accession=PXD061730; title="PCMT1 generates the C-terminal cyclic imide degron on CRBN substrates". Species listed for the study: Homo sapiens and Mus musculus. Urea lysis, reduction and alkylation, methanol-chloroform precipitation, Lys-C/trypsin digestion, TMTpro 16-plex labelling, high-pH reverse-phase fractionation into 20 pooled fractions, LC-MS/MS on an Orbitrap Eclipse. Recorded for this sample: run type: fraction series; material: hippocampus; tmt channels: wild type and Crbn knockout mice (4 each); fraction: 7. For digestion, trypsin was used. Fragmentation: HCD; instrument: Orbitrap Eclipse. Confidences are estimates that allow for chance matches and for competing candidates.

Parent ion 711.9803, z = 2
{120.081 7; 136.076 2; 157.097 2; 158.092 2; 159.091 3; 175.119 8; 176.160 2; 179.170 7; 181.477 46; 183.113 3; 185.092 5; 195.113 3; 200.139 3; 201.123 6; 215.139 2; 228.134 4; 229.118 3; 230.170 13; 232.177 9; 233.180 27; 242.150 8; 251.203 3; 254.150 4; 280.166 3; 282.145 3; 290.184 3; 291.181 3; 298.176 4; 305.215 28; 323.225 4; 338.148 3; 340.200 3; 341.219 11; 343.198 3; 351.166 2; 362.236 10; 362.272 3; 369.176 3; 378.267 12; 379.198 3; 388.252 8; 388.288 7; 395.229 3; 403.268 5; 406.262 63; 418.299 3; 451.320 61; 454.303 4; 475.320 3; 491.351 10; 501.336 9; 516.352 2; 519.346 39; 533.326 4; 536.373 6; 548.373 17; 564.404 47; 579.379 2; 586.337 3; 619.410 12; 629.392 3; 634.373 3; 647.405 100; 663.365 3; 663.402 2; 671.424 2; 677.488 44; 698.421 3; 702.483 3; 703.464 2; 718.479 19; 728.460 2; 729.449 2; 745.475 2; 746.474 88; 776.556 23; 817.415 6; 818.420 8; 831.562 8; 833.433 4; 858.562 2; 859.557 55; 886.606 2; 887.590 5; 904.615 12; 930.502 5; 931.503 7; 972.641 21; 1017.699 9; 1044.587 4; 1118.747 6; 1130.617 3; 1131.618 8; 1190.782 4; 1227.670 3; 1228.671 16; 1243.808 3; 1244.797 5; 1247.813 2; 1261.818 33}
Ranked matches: {"[TMTpro]-TIQVILK[TMTpro]": "75%", "[TMTpro]-TLQVLIK[TMTpro]": "20%"}
The sequence fits with Ile and with Leu.
Peaks accounted for for the first candidate:
451.320  y1
564.404  y2
677.488  y3
776.556  y4
904.615  y5
1017.699  y6
406.262  b1
519.346  b2
647.405  b3
746.474  b4
859.557  b5
972.641  b6
887.590  y5-17
501.336  b2-18
629.392  b3-18
728.460  b4-18
729.449  b4-17
378.267  a1
491.351  a2
619.410  a3
718.479  a4
831.562  a5
703.464  precursor-17^2+
200.139  internal QV-28
228.134  internal QV
242.150  internal IQ
341.219  internal IQV
454.303  internal IQVI
305.215  intact tag